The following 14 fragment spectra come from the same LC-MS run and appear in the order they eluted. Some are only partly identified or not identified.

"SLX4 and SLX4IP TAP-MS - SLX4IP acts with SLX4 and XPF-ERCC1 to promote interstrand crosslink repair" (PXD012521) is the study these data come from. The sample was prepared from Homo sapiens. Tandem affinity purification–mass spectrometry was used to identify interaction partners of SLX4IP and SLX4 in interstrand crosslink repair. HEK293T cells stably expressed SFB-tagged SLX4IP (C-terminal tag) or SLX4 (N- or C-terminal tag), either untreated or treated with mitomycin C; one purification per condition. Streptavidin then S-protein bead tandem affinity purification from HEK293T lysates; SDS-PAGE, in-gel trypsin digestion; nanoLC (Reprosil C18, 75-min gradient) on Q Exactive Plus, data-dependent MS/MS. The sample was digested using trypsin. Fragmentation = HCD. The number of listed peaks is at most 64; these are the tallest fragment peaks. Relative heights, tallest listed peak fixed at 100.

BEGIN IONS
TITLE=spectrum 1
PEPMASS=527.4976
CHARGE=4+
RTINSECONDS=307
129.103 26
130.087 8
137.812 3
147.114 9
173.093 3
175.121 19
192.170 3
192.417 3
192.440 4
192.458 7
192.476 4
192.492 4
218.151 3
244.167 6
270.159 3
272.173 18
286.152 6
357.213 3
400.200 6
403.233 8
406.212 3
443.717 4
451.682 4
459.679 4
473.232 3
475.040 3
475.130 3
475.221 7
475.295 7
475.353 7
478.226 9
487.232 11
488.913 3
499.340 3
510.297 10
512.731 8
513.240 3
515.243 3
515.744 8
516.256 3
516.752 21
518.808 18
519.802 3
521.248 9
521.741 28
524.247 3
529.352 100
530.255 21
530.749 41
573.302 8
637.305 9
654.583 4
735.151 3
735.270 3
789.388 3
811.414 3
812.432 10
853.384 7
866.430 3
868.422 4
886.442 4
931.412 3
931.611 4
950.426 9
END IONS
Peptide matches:
1) RRN[Deamidated]DGQASSSPPSESM[Oxidation]GQAK | 90%
2) RRNDGQ[Deamidated]ASSSPPSESM[Oxidation]GQAK | 5%
Elemental formula: C81H135N29O35S | Monoisotopic mass: 2105.9396 Da | Error: +10.3 ppm | Intensity explained: 37% | Bond coverage: 10 of 19 | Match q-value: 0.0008 | Source protein: Protein SLX4IP (SLX4IP, Q5VYV7) | Taxon: Homo sapiens | Residues the ladder does not order: R1-A7, S13-E14, S15-M16, G17-Q18
Marked peaks under the best match:
129.103,y1-H2O
130.087,y1-NH3
147.114,y1
218.151,y2
400.200,b7 2+
403.233,y4
443.717,b8 2+
478.226,b9-H2O 2+
487.232,b9 2+
515.243,y10-H2O 2+
515.744,y10-NH3 2+
521.741,b10-H2O 2+
524.247,y10 2+
530.749,b10 2+
573.302,y6-CH4SO
637.305,y6
789.388,y8-CH4SO
853.384,y8
868.422,b8-H2O
886.442,y9-CH4SO
950.426,y9

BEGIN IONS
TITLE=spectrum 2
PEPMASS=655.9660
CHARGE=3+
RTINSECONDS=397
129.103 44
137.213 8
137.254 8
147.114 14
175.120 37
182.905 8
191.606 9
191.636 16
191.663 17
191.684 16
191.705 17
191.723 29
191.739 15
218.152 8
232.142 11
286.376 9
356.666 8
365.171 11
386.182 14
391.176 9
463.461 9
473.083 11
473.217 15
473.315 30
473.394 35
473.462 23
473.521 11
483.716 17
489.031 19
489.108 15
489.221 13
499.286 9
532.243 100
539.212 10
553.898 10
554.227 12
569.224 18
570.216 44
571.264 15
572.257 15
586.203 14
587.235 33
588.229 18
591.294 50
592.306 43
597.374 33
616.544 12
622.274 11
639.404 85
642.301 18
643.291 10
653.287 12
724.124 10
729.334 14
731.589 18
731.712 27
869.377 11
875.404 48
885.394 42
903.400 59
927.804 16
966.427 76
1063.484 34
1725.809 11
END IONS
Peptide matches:
1) RNDGQASSSPPSESM[Dioxidation]GQAK | 85%
Elemental formula: C75H124N26O34S | Monoisotopic mass: 1964.8494 Da | Error: +13.6 ppm | Intensity explained: 36% | Bond coverage: 9 of 18 | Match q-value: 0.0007 | Source protein: Protein SLX4IP (SLX4IP, Q5VYV7) | Taxon: Homo sapiens | Residues the ladder does not order: R1-D3, G4-Q5, S12-Q17
Marked peaks:
129.103,y1-H2O
147.114,y1
218.152,y2
365.171,b7 2+
386.182,b3
483.716,y9 2+
532.243,y10 2+
571.264,b5
642.301,b6
729.334,b7
869.377,y8
875.404,a9
885.394,b9-H2O
903.400,b9
966.427,y9
1063.484,y10

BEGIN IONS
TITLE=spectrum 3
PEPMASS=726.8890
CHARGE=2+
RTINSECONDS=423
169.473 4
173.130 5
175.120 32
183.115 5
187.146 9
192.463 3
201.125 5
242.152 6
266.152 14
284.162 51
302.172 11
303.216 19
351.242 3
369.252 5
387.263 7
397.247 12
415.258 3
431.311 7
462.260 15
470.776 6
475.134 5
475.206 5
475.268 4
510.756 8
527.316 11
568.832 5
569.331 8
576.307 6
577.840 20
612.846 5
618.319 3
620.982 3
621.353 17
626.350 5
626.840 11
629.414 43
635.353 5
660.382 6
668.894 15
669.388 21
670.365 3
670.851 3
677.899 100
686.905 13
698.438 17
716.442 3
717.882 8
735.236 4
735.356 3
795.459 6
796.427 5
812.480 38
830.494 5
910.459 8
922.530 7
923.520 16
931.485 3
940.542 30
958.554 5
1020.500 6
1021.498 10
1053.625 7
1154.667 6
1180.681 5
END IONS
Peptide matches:
1) LSTIQNS[Phospho]PTKKR | 99%
Elemental formula: C58H106N19O22P | Monoisotopic mass: 1451.7497 Da | Error: +9.4 ppm | Intensity explained: 70% | Bond coverage: 8 of 11 | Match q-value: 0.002 | Source protein: Protein SLX4IP (SLX4IP, Q5VYV7) | Taxon: Homo sapiens | Residues the ladder does not order: L1-S2, N6-S7, P8-T9
Marked peaks:
173.130,a2
175.120,y1
183.115,b2-H2O
201.125,b2
242.152,internal IQ
284.162,b3-H2O
302.172,b3
303.216,y2
387.263,a4
397.247,b4-H2O
415.258,b4
431.311,y3
470.776,y8-H3PO4 2+
510.756,y8-H2O 2+
527.316,y9-H3PO4 2+
576.307,y9 2+
577.840,y10-H3PO4 2+
618.319,y10-NH3 2+
621.353,y11-H3PO4 2+
629.414,y5
677.899,parent-H3PO4 2+
698.438,y6-H3PO4
717.882,parent-H2O 2+
812.480,y7-H3PO4
910.459,y7
940.542,y8-H3PO4
1020.500,y8-H2O
1021.498,y8-NH3
1053.625,y9-H3PO4
1154.667,y10-H3PO4
1180.681,b11-H3PO4

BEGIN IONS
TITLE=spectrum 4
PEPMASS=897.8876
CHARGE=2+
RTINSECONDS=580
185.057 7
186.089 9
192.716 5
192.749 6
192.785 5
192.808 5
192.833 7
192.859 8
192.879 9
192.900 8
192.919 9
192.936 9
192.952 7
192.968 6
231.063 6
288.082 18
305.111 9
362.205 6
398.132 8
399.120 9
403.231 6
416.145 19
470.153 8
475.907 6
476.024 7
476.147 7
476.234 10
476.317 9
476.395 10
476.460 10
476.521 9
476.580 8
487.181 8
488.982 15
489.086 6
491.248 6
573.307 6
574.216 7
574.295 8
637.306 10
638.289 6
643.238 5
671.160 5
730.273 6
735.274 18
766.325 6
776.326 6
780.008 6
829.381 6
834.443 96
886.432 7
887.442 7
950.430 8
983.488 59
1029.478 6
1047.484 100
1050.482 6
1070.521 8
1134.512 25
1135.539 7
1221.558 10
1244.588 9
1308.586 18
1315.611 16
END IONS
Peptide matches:
1) N[Deamidated]DGQASSSPPSESM[Oxidation]GQAK | 95%
Elemental formula: C69H111N21O33S | Monoisotopic mass: 1793.7374 Da | Error: +13.0 ppm | Intensity explained: 47% | Bond coverage: 10 of 17 | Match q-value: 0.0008 | Source protein: Protein SLX4IP (SLX4IP, Q5VYV7) | Taxon: Homo sapiens | Residues the ladder does not order: N1-D2, P10-E12, S13-M14, G15-K18
Marked peaks:
231.063,b2
288.082,b3
398.132,b4-H2O
399.120,b4-NH3
403.231,y4
416.145,b4
470.153,b5-NH3
487.181,b5
574.216,b6
637.306,y6
643.238,b7-H2O
730.273,b8-H2O
886.432,y9-CH4SO
887.442,y9-CH4SO M+1
950.430,y9
983.488,y10-CH4SO
1029.478,y10-H2O
1047.484,y10
1070.521,y11-CH4SO
1134.512,y11
1221.558,y12
1244.588,y13-CH4SO
1308.586,y13

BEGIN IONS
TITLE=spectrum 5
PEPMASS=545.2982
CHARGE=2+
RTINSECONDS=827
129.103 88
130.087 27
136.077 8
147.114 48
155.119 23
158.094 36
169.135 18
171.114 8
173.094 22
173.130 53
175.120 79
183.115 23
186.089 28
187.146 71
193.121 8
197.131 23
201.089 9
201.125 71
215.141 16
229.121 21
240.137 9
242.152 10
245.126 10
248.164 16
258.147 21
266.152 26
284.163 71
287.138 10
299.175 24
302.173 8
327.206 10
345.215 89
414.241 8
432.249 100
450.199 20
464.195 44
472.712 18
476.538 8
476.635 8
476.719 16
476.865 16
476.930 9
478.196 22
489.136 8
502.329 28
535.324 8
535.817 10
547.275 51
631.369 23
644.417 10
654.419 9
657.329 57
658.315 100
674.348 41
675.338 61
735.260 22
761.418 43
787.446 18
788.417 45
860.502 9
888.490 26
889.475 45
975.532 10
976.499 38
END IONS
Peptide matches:
1) LSTIQN[Deamidated]SPTK | 99%
Elemental formula: C46H80N12O18 | Monoisotopic mass: 1088.5714 Da | Error: +9.6 ppm | Intensity explained: 59% | Bond coverage: 9 of 9 | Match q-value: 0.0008 | Source protein: Protein SLX4IP (SLX4IP, Q5VYV7) | Taxon: Homo sapiens | Residues the ladder does not order: none
Marked peaks:
129.103,y1-H2O
130.087,y1-NH3
147.114,y1
173.130,a2
183.115,b2-H2O
187.146,internal TI-CO
197.131,internal TI-H2O
201.125,b2
215.141,internal TI
242.152,internal IQ
248.164,y2
284.163,b3-H2O
302.173,b3
327.206,y3-H2O
345.215,y3
414.241,y4-H2O
432.249,y4
547.275,y5
657.329,y6-H2O
658.315,y6-NH3
675.338,y6
788.417,y7
889.475,y8
976.499,y9

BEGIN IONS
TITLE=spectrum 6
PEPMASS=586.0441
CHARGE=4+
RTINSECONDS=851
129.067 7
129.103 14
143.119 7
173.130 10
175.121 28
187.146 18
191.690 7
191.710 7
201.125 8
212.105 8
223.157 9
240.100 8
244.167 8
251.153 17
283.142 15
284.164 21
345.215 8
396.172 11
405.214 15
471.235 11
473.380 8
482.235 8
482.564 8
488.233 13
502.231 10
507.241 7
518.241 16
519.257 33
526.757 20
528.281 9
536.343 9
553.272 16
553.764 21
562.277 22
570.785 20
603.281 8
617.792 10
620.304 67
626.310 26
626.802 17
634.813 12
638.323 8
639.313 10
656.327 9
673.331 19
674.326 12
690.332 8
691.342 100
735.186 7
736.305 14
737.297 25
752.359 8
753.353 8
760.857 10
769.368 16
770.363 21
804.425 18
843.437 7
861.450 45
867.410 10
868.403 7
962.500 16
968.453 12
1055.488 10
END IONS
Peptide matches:
1) HLM[Dioxidation]KNNPGQAQQTGLATNTER | 85%
Elemental formula: C94H157N33O35S | Monoisotopic mass: 2340.1241 Da | Error: +9.9 ppm | Intensity explained: 67% | Bond coverage: 15 of 20 | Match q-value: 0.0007 | Source protein: Protein SLX4IP (SLX4IP, Q5VYV7) | Taxon: Homo sapiens | Residues the ladder does not order: H1-L2, M3-N5, G8-Q9, T19-E20
Marked peaks:
175.121,y1
212.105,internal NP
223.157,a2
251.153,b2
283.142,internal PGQ
396.172,b3-H2O
405.214,y3
502.231,y4-NH3
518.241,b9-NH3 2+
519.257,y4
526.757,b9 2+
553.272,b10-H2O 2+
553.764,b10-NH3 2+
562.277,b10 2+
603.281,y5-NH3
617.792,b11-NH3 2+
620.304,y5
626.310,b11 2+
638.323,b5-H2O
656.327,b5
673.331,y6-H2O
674.326,y6-NH3
690.332,b12 2+
691.342,y6
752.359,b6-H2O
753.353,b6-NH3
760.857,b14-NH3 2+
769.368,b14 2+
770.363,b6
804.425,y7
843.437,y8-H2O
861.450,y8
867.410,b7
962.500,y9

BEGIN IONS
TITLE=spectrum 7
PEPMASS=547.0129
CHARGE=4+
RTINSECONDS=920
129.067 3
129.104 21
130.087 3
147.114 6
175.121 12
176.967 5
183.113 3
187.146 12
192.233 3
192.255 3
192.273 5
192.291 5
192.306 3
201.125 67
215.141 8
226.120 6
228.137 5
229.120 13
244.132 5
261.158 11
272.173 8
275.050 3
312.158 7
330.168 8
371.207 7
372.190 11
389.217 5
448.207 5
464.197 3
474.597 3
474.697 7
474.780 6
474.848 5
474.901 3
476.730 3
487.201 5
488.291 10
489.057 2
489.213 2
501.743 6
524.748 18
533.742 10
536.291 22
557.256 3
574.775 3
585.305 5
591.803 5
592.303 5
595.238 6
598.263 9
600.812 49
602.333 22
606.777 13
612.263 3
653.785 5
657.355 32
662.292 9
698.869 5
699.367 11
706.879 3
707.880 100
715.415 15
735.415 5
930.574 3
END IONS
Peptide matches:
1) GRM[Dioxidation]SMKEVDEQM[Oxidation]LNVQNK | 80%
2) GRMSM[Dioxidation]KEVDEQM[Oxidation]LNVQNK | 5%
Marked peaks under the best match:
129.104,y1-H2O
130.087,y1-NH3
147.114,y1
244.132,y2-NH3
261.158,y2
371.207,y3-H2O
372.190,y3-NH3
389.217,y3
464.197,b4
488.291,y4
533.742,b9 2+
585.305,y5-NH3
595.238,b5
598.263,b10 2+
602.333,y5
653.785,b11-NH3 2+
662.292,b11 2+
715.415,y6

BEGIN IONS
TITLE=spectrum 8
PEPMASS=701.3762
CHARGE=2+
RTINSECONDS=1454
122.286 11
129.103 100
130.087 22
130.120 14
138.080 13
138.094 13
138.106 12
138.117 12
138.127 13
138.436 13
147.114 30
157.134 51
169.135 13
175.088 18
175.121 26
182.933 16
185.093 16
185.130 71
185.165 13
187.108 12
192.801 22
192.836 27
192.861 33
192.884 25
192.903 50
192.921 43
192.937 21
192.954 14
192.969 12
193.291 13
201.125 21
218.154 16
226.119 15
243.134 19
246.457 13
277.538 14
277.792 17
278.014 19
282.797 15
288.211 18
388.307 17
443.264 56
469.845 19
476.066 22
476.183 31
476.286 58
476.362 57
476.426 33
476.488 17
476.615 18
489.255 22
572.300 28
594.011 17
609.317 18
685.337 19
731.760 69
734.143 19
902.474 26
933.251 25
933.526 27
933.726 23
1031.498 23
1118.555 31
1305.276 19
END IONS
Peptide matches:
1) ALVSEW[Oxidation]KEPQAK | 50%
Marked peaks:
129.103,y1-H2O
130.087,y1-NH3
147.114,y1
157.134,a2
185.130,b2
201.125,y2-NH3
218.154,y2
443.264,y4
572.300,y5
609.317,y10 2+
902.474,y7
1118.555,y9

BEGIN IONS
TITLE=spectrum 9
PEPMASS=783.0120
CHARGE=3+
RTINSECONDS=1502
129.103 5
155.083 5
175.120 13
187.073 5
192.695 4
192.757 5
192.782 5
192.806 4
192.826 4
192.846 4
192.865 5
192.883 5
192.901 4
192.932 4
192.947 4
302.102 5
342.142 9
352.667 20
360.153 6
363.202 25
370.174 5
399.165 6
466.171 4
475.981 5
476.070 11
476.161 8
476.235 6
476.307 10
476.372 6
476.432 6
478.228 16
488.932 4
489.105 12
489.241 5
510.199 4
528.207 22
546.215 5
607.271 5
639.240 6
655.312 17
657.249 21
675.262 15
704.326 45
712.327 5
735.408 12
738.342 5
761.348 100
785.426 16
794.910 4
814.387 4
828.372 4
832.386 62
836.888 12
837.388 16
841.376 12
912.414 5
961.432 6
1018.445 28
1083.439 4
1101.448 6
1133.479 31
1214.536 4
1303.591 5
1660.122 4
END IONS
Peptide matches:
1) SGGGTGEEPGSQGLN[Deamidated]GEAGPEDSTR | 99%
Elemental formula: C91H143N29O44 | Monoisotopic mass: 2345.9844 Da | Error: +12.7 ppm | Intensity explained: 69% | Bond coverage: 15 of 24 | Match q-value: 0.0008 | Source protein: Protein phosphatase 1G (PPM1G, O15355) | Taxon: Homo sapiens | Residues the ladder does not order: S1-T5, G6-E7, P9-Q12, S23-T24
Marked peaks:
155.083,internal PG
175.120,y1
187.073,internal GE
302.102,internal N[Deamidated]GE
342.142,b5-H2O
352.667,y6 2+
360.153,b5
363.202,y3
370.174,internal PGSQ
399.165,b6-H2O
478.228,y4
528.207,b7-H2O
546.215,b7
607.271,y5
657.249,b8-H2O
675.262,b8
704.326,y6
761.348,y7
828.372,y17-NH3 2+
832.386,y8
836.888,y17 2+
837.388,y17 2+ M+1
961.432,y9
1018.445,y10
1083.439,b13-H2O
1101.448,b13
1133.479,y11
1214.536,b14
1303.591,y13

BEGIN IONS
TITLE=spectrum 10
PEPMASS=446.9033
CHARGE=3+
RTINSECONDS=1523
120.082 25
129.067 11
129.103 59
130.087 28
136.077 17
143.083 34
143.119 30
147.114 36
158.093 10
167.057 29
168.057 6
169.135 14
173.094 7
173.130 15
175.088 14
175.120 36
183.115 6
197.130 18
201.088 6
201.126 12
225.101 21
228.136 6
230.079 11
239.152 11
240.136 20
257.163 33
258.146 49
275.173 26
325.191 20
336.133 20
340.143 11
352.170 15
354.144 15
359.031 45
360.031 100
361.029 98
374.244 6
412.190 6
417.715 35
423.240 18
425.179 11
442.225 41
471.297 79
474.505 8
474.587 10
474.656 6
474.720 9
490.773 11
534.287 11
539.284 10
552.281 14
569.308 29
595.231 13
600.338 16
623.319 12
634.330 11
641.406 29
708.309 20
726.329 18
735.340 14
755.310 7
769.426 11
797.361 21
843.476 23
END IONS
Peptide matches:
1) AAESHW[Oxidation]GLPVQK | 75%
Marked peaks:
129.103,y1-H2O
130.087,y1-NH3
143.083,b2
147.114,y1
257.163,y2-H2O
258.146,y2-NH3
275.173,y2
325.191,internal PVQ
336.133,internal ESH-H2O
354.144,internal ESH
374.244,y3
425.179,internal AESH
471.297,y4
490.773,y8 2+
534.287,y9 2+
634.330,y11 2+
641.406,y6
755.310,b7
843.476,y7

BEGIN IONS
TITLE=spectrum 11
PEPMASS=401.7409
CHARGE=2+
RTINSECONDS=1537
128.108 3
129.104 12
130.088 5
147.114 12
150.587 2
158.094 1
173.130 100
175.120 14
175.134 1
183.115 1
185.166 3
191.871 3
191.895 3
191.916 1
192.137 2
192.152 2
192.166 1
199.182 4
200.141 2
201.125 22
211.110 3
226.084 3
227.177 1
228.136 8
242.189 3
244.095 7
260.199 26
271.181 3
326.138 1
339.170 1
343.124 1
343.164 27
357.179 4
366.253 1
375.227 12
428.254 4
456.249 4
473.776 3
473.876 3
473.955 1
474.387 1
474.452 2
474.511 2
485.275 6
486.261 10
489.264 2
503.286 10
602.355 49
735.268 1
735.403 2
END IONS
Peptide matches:
1) SLVQDLK | 99%
Elemental formula: C35H63N9O12 | Monoisotopic mass: 801.4596 Da | Error: +9.5 ppm | Intensity explained: 82% | Bond coverage: 5 of 6 | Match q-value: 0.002 | Residues the ladder does not order: S1-L2
Marked peaks:
129.104,y1-H2O
130.088,y1-NH3
147.114,y1
173.130,a2
183.115,b2-H2O
200.141,internal VQ-CO
201.125,b2
228.136,internal VQ
242.189,y2-H2O
244.095,internal QD
260.199,y2
343.164,internal VQD
357.179,internal QDL
375.227,y3
428.254,b4
456.249,internal LVQD
485.275,y4-H2O
486.261,y4-NH3
503.286,y4
602.355,y5

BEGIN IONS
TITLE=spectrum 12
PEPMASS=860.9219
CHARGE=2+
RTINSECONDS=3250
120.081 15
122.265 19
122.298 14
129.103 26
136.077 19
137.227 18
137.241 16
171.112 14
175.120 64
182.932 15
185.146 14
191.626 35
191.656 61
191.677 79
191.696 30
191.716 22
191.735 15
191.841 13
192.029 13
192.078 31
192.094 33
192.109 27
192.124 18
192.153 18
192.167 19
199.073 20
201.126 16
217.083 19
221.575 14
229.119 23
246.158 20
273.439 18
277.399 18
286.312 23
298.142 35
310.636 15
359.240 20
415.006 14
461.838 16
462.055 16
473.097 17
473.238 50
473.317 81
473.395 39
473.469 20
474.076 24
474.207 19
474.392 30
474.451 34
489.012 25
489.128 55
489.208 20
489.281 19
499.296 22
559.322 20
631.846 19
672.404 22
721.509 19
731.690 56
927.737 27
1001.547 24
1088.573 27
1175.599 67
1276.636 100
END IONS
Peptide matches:
1) DTVETSSDS[Formyl]VIAEIAR | 75%
2) DTVETSS[Formyl]DSVIAEIAR | 10%
Source protein: Protein SLX4IP (SLX4IP, Q5VYV7) | Taxon: Homo sapiens
Marked peaks under the best match:
175.120,y1
199.073,b2-H2O
217.083,b2
246.158,y2
298.142,b3-H2O
359.240,y3
559.322,y5
672.404,y6
1088.573,y10
1175.599,y11
1276.636,y12

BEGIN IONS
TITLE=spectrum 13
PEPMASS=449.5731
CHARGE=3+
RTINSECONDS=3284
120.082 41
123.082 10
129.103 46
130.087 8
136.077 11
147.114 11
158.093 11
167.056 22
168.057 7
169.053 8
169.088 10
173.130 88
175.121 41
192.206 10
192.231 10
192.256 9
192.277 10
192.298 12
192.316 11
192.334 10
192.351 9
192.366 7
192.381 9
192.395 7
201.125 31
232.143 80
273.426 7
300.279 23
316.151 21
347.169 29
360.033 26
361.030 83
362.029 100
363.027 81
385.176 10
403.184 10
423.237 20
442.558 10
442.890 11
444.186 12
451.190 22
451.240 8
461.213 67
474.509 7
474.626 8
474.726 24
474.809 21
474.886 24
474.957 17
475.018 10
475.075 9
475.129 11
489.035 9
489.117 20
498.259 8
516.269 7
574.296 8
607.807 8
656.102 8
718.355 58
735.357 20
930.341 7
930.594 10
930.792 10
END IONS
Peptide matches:
1) SISDLIGSLNN[Deamidated]GR | 98%
Elemental formula: C55H95N17O22 | Monoisotopic mass: 1345.6838 Da | Error: +10.2 ppm | Intensity explained: 35% | Bond coverage: 9 of 12 | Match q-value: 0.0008 | Source protein: DNA repair endonuclease XPF (ERCC4, Q92889) | Taxon: Homo sapiens | Residues the ladder does not order: S1-I2, S3-D4, G7-S8
Marked peaks:
158.093,y1-NH3
173.130,a2
175.121,y1
201.125,b2
232.143,y2
316.151,internal ISD
347.169,y3
385.176,b4-H2O
403.184,b4
444.186,y4-NH3
461.213,y4
498.259,b5-H2O
516.269,b5
574.296,y5
718.355,y7

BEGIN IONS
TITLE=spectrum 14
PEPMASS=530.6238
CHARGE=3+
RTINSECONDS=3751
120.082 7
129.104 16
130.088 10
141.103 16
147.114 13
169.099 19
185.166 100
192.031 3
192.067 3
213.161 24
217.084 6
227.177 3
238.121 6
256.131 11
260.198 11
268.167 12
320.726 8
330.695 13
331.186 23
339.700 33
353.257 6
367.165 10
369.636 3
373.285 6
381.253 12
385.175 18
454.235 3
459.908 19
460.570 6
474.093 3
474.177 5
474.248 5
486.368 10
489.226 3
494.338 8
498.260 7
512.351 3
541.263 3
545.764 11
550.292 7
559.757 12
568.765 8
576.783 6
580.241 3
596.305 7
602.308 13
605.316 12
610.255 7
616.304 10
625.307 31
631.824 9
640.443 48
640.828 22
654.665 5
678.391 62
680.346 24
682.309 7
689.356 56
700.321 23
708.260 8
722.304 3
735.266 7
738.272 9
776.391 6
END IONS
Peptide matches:
1) VLPASELSDPGLLLK + a calcium ion in place of two protons (+37.947 Da) (site open) | 90%
Source protein: Protein SLX4IP (SLX4IP, Q5VYV7) | Taxon: Homo sapiens
Marked peaks:
129.104,y1-H2O
130.088,y1-NH3
141.103,internal PA-CO
147.114,y1
169.099,internal PA
185.166,a2
213.161,b2
227.177,internal LL
238.121,internal PAS-H2O
256.131,internal PAS
260.198,y2
268.167,internal PGL
320.726,y6 2+
353.257,a4
373.285,y3
381.253,b4
459.908,y13 3+
486.368,y4
494.338,internal PGLLL
596.305,y11-H2O 2+
605.316,y11 2+
631.824,y12-H2O 2+
640.443,y6
640.828,y12 2+
680.346,y13-H2O 2+
689.356,y13 2+